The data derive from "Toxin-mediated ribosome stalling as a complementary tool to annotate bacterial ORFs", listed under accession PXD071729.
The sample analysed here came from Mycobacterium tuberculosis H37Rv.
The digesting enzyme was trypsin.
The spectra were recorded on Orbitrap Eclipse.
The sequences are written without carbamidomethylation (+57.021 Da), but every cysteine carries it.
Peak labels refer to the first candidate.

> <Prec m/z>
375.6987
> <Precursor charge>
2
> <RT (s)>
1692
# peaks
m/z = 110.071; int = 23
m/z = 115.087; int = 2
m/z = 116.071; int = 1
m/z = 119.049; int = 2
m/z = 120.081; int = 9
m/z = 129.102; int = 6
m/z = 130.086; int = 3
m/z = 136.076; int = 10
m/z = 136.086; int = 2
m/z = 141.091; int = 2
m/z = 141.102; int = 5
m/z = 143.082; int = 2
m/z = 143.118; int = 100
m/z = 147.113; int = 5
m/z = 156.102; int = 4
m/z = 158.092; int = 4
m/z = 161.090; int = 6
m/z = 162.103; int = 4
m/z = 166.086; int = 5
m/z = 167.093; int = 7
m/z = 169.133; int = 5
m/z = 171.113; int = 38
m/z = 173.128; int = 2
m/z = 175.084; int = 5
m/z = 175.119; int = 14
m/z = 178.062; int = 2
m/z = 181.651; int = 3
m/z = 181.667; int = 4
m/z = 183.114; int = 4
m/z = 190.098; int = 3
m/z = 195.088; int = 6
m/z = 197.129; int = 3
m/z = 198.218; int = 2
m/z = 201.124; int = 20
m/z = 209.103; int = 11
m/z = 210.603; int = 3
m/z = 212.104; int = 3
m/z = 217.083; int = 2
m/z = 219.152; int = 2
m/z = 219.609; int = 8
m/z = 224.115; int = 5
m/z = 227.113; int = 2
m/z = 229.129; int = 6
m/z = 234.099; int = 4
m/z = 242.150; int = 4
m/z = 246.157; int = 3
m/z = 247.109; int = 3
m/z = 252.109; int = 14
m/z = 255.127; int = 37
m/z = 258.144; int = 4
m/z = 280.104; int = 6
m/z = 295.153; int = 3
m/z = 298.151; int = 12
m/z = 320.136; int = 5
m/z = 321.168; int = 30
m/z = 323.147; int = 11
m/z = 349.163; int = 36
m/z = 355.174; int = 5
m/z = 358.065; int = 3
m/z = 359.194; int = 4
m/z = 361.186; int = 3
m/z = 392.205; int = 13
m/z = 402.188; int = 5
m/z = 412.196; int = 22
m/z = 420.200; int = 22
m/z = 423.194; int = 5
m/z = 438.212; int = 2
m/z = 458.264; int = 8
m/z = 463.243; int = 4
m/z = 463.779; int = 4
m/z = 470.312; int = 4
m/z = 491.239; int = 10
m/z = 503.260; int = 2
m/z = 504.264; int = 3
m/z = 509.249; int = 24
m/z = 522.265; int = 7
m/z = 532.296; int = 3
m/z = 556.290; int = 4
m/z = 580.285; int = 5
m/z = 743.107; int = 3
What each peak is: y2 +AA = 161.090; y3 +H = 298.151; y4 +G = 355.174; y5 +G = 412.196; y6 +P = 509.249; y6(2+) = 255.127; y7 +A = 580.285; b2 +GL = 171.113; b3 +A = 242.150; y2-H2O = 143.082; a2 = 143.118; PGG internal = 212.104; GGH internal = 252.109; GGHA internal = 323.147; PGGH internal = 349.163; PGGHA internal = 420.200; imm(H) = 110.071
Call: GLAPGGHAA
Assignment confidence: near certain
Could also be: none
Modified residues: none; Chemical formula: C32H51N11O10; Calculated monoisotopic mass: 749.3820 Da; Intensity explained: 53%; Cleavages seen: 6 of 8; Source protein: MPT51/MPB51 antigen (mpt51, P9WQN7); Organism: Mycobacterium tuberculosis; Order taken from the database: G1-L2